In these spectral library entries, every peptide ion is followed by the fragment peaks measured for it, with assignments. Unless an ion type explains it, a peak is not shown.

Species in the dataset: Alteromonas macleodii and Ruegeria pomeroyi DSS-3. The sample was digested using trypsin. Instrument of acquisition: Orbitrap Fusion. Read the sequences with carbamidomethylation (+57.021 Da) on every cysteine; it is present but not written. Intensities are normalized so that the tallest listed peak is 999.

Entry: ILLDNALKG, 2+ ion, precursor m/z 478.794
187.108 / 74 <y2-NH3>
199.180 / 999 <a2>
204.134 / 300 <y2>
227.175 / 360 <b2>
299.171 / 109 <int(NAL)>
301.114 / 351 <int(DNA)>
317.218 / 131 <y3>
343.161 / 179 <int(LDN)>
414.198 / 506 <int(LDNA)>
502.298 / 131 <y5>
617.325 / 166 <y6>
730.409 / 494 <y7>
843.493 / 190 <y8>
Probability correct: 99%